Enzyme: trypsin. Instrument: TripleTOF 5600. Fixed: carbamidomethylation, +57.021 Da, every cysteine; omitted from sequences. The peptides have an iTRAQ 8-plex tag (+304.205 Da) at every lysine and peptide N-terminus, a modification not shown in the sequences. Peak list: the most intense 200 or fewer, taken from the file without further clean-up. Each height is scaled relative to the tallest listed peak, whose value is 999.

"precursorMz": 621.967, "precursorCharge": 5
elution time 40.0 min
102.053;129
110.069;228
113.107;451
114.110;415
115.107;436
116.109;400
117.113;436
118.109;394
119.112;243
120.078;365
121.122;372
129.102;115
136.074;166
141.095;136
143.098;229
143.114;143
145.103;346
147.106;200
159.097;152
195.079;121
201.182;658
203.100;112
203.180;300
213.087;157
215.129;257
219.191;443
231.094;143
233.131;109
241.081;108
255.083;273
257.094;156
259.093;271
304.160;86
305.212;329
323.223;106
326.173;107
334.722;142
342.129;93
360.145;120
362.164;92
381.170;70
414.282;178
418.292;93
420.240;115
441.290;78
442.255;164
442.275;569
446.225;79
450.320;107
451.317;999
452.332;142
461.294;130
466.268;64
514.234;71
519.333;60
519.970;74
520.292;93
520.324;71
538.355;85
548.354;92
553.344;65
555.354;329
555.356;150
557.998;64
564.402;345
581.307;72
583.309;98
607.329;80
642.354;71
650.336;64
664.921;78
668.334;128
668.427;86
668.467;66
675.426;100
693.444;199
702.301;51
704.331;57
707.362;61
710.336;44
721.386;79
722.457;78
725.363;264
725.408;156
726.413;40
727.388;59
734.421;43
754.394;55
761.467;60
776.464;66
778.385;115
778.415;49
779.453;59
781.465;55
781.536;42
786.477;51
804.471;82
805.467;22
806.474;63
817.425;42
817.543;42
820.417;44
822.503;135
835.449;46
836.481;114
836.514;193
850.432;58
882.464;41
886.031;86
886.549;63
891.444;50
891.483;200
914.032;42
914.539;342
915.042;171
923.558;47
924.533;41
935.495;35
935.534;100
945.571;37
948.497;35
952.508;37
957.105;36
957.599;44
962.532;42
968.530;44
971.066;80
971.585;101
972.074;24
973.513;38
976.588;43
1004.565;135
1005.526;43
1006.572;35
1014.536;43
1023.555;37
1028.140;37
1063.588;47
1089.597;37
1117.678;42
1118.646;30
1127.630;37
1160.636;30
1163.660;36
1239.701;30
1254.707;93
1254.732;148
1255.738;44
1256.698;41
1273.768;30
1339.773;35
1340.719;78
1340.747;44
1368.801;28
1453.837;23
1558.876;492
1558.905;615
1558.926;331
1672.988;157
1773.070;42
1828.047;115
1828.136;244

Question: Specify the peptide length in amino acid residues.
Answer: A total of 19 residues.

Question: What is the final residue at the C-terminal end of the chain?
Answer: K, that is, lysine.

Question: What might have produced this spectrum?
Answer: HLILKDDDIVGILETEEIK (firm, 99%)

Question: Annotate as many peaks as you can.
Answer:
- y1 +K, 451.317
- y2 +I, 564.402
- y3 +E, 693.444
- y4 +E, 822.503
- b1 +H, 442.275
- b2 +L, 555.356
- b3 +I, 668.427
- b3++, 334.722
- b4 +L, 781.536
- b6++ +KD, 664.921
- b7++ +D, 722.457
- b8 +D, 1558.905
- b9++ +I, 836.514
- b9+++, 557.998
- b10++ +V, 886.031
- b11 +G, 1828.047
- b11++, 914.539
- b12++ +I, 971.066
- y3-H2O, 675.426
- y4-H2O, 804.471
- a1, 414.282
- internal-KDDD, 778.385
- immonium E, 102.053
- immonium H, 110.069
- cleaved tag, 305.212
- reporter, 113.107
- reporter, 114.110
- reporter, 115.107
- reporter, 116.109
- reporter, 117.113
- reporter, 118.109
- reporter, 119.112
- reporter, 121.122
- b11++ isotope, 915.042

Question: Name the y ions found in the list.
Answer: y1, y2, y3 and y4.